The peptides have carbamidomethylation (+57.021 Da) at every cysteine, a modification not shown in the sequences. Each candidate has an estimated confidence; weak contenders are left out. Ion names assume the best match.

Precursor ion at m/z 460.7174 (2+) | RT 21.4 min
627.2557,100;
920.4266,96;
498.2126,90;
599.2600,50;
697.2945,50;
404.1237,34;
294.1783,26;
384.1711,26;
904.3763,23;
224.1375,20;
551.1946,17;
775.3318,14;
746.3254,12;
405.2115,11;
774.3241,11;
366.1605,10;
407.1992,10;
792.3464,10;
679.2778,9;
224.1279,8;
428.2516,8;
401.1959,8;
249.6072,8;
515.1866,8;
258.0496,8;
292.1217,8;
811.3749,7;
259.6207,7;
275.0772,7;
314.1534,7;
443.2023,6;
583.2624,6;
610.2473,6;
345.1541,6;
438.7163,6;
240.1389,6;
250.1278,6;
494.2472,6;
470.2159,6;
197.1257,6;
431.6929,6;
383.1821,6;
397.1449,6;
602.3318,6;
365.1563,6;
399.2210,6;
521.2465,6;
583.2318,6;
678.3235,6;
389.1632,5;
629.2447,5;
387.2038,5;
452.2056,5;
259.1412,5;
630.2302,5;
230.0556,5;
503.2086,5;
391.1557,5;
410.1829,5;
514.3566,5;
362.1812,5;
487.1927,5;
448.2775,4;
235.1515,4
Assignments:
294.1783 → y2+
405.2115 → y3+
679.2778 → y5+
627.2557 → b5+
774.3241 → b6+
387.2038 → y3-H2O+
775.3318 → y6-NH3+
224.1375 → b2-H2O+
384.1711 → b3-H2O+
498.2126 → b4-H2O+
599.2600 → a5+
746.3254 → a6+
452.2056 → p-NH3++
920.4266 → p+
Leading candidate: QLCNE[-18.0106]FK (possible, 40%) / none of these (possible, 60%)

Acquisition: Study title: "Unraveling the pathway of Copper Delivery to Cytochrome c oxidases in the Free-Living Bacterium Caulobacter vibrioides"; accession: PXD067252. organism=Caulobacter vibrioides NA1000. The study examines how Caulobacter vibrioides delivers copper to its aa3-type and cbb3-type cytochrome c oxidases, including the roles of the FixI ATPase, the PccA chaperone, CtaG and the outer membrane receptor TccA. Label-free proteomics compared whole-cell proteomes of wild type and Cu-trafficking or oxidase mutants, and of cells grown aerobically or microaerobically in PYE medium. Experimental condition: strain: NA1000; material: whole cells. Peptides were generated by digestion with trypsin. What were the spectra measured on? timsTOF Pro.